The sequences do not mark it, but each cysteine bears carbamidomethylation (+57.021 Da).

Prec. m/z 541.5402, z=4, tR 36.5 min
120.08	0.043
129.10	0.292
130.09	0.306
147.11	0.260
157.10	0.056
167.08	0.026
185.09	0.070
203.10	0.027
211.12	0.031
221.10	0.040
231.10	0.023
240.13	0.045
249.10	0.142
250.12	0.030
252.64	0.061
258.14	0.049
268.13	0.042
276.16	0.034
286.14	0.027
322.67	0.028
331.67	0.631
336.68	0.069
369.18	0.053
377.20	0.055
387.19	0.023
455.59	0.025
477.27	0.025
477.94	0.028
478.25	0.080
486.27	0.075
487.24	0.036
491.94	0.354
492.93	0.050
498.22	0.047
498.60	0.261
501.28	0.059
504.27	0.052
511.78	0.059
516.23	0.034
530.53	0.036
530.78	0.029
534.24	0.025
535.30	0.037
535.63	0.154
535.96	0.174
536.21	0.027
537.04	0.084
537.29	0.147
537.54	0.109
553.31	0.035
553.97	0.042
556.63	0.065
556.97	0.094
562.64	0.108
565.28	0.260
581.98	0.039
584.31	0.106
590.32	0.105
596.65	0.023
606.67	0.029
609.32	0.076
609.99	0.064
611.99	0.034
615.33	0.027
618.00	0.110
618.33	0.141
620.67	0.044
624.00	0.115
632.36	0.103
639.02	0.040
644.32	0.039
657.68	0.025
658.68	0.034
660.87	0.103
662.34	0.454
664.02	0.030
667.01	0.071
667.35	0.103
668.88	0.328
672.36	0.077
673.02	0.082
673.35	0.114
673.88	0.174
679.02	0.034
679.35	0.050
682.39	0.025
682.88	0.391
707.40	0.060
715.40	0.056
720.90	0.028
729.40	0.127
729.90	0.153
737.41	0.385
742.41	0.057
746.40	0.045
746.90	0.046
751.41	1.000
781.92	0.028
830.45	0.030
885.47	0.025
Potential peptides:
  [-17.0265]-QHVRPAPPRLQTHPSTTEK (99%)
Monoisotopic mass: 2162.1345 Da
Matched intensity: 59%
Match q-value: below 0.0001
Protein match: Ankyrin repeat domain-containing protein 17 isoform X1 (LOC113496677, A0A7E5VUF2)
Protein positions: 2038-2056
Organism: Trichoplusia ni
Observed mass: 2162.132 Da
Stretches of unproven order: Q1-H2, V3-R4, P7-R9, L10-Q11
What each peak is:
mz,ion
751.41,b13^2
331.67,y6^2
662.34,y6
682.88,b12^2
130.09,y1-NH3
129.10,y1-H2O
147.11,y1
565.28,y5
673.88,b12-H2O^2
537.29,parent-NH3^4
249.10,b2
673.35,b18^3 13C
537.54,parent-NH3^4 13C
562.64,b15^3
632.36,b11^2
537.04,parent-H2O^4
673.02,b18^3
478.25,y4
672.36,b6
185.09,internal-PS
336.68,b6^2
252.64,b4^2
511.78,b9^2
501.28,b13^3
742.41,b13-H2O^2
157.10,internal-PS-CO
377.20,y3
504.27,b4
258.14,y2-H2O
746.90,y13^2 13C
746.40,y13^2
268.13,internal-PST-H2O
553.97,y15^3
221.10,a2
639.02,y17^3
644.32,y6-H2O
487.24,b4-NH3
516.23,internal-PSTTE
276.16,y2
830.45,y15^2
781.92,y14^2
322.67,y6-H2O^2
203.10,internal-TT
286.14,internal-PST
167.08,internal-PS-H2O
455.59,b12^3
387.19,internal-PSTT
231.10,internal-TE

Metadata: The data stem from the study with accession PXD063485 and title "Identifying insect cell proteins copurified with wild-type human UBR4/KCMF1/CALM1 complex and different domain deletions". The sample is from Trichoplusia ni. Recorded for this sample: strain: High Five cells; material: purified recombinant human UBR4/KCMF1/CALM1 complex with copurified insect proteins; extract: HisTrap affinity and size-exclusion purification. Cleaved with trypsin. Measured on Orbitrap Exploris 480 (HCD).